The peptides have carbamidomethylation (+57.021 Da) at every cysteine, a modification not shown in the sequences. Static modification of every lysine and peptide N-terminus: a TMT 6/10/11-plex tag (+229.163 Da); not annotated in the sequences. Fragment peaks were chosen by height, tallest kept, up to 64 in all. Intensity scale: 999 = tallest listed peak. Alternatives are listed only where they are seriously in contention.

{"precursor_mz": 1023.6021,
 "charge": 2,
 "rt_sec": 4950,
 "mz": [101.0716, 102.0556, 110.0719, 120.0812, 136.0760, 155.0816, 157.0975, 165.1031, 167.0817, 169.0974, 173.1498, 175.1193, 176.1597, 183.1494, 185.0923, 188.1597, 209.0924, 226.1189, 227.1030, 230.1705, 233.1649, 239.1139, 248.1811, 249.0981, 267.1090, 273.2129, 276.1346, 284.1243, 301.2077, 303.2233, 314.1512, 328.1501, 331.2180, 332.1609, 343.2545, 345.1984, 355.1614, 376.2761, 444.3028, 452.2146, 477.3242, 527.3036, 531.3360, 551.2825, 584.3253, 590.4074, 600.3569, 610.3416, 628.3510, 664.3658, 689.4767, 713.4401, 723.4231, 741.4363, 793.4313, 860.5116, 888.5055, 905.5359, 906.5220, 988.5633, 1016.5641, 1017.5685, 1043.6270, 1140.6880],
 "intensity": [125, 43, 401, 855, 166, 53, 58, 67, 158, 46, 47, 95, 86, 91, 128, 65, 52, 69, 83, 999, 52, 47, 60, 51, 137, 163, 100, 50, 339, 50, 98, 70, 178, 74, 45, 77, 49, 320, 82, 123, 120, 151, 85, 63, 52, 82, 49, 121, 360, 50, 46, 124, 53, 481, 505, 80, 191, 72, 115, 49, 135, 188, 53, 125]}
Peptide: TISFDIPPQEVLTK
Probability: 99%
Other contenders: none in contention
Monoisotopic mass: 2045.1814 Da
Precursor mass error: +4.0 ppm
Explained intensity: 46%
Cleavages seen: 10 of 13
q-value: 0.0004
Marked peaks:
376.2761 → y1
477.3242 → y2
590.4074 → y3
689.4767 → y4
1043.6270 → y7
1140.6880 → y8
331.2180 → b1
444.3028 → b2
531.3360 → b3
793.4313 → b5
906.5220 → b6
888.5055 → b6-H2O
303.2233 → a1
355.1614 → int(PQE)
452.2146 → int(PPQE)
551.2825 → int(PPQEV)
664.3658 → int(PPQEVL)
101.0716 → immonium Q
102.0556 → immonium E
120.0812 → immonium F
230.1705 → tag ion

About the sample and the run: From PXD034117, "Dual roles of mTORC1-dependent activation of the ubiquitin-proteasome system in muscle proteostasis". The origin of the sample is Mus musculus. Sample details: material: skeletal muscle. Enzyme: trypsin. Measured on Q Exactive HF.